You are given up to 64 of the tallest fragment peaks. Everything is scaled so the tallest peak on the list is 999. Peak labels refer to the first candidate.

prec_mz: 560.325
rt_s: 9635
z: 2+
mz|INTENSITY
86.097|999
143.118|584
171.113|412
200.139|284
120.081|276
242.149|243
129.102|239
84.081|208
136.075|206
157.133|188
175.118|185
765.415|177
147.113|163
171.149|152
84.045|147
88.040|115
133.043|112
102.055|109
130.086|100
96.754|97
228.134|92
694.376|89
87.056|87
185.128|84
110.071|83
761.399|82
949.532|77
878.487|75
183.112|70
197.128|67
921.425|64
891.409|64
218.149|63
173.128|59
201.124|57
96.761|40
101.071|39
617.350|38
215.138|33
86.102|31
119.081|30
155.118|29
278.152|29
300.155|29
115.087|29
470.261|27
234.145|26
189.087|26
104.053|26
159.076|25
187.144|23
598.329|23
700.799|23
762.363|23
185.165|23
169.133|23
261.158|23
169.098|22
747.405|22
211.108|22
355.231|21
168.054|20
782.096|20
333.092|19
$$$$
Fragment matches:
| m/z | ion |
|---|---|
| 147.113 | y1 +K |
| 278.152 | y2 +M |
| 694.376 | y6 |
| 765.415 | y7 +A |
| 878.487 | y8 +L |
| 949.532 | y9 +A |
| 171.113 | b2 +AV |
| 242.149 | b3 +A |
| 355.231 | b4 +L |
| 129.102 | y1-H2O |
| 130.086 | y1-NH3 |
| 747.405 | y7-H2O |
| 143.118 | a2 |
| 157.133 | int. AL-CO |
| 185.128 | int. AL |
| 187.144 | int. TL-CO |
| 197.128 | int. TL-H2O |
| 215.138 | int. TL |
| 84.081 | K-NH3 immonium |
| 86.097 | L/I immonium |
| 104.053 | M immonium |
Sequences that fit:
1) AVALATTTLMK	0.99
Mods: none
Molecular formula: C49H90N12O15S
Explained intensity: 56%
Backbone bonds with an ion: 6 of 10
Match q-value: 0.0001
Source protein: FERM domain-containing protein (TRIADDRAFT_19795, B3RHY4)
Order taken from the database: A1-V2, T6-L9

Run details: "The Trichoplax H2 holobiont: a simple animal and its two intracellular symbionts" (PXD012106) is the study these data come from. Organism: Trichoplax sp. H2. Proteins were proteolysed with trypsin. The measurements used Q Exactive as the mass spectrometer and HCD for fragmentation.